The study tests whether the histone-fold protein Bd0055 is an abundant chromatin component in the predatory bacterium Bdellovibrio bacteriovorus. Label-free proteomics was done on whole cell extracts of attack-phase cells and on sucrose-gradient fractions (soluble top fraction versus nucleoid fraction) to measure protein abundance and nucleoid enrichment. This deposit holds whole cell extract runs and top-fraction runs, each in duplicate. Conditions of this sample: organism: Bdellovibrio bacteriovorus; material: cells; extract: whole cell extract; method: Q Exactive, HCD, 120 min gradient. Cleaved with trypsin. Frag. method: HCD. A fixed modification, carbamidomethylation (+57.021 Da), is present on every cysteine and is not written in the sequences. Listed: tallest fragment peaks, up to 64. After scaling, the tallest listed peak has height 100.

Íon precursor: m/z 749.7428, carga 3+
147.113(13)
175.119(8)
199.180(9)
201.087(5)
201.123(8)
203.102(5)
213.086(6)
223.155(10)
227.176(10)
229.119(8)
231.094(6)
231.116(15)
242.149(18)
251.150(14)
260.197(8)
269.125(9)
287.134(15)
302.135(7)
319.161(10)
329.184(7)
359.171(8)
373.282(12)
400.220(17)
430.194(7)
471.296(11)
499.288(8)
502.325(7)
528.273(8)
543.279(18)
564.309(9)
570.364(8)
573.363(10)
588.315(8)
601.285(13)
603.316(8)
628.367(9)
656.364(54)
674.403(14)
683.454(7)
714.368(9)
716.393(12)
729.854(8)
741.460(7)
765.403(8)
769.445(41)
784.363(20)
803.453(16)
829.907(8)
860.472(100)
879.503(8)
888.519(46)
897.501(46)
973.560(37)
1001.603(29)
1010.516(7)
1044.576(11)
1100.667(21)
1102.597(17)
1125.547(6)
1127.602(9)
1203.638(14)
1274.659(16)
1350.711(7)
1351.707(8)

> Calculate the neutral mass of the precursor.
2246.207 Da; that is (m/z − 1.00728) times 3.

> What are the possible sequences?
KADDLILQFTELGETAELLK (confidence 0.99)

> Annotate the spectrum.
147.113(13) y1
175.119(8) none
199.180(9) int. LI-CO
201.087(5) int. AE
201.123(8) int. DL-CO
203.102(5) none
213.086(6) none
223.155(10) none
227.176(10) int. LI
229.119(8) int. DL
231.094(6) none
231.116(15) none
242.149(18) int. LQ
251.150(14) none
260.197(8) y2
269.125(9) none
287.134(15) none
302.135(7) int. ETA
319.161(10) none
329.184(7) none
359.171(8) none
373.282(12) y3
400.220(17) none
430.194(7) b4
471.296(11) none
499.288(8) none
502.325(7) y4
528.273(8) none
543.279(18) b5
564.309(9) b10-H2O²⁺
570.364(8) none
573.363(10) y5
588.315(8) none
601.285(13) none
603.316(8) none
628.367(9) a6
656.364(54) b6
674.403(14) y6
683.454(7) none
714.368(9) b13-NH3²⁺
716.393(12) none
729.854(8) none
741.460(7) none
765.403(8) none
769.445(41) b7
784.363(20) none
803.453(16) y7
829.907(8) none
860.472(100) y8
879.503(8) b8-H2O
888.519(46) none
897.501(46) b8
973.560(37) y9
1001.603(29) none
1010.516(7) none
1044.576(11) b9
1100.667(21) none
1102.597(17) y10
1125.547(6) none
1127.602(9) b10-H2O
1203.638(14) y11
1274.659(16) b11
1350.711(7) y12
1351.707(8) y12 M+1
Likely interfering peptide: ASQLVLPLFLVDGK (2+), giving b3 287.134, y3 319.161, b4 400.220, b5 499.288, y8 888.519, y9 1001.603, y10 1100.667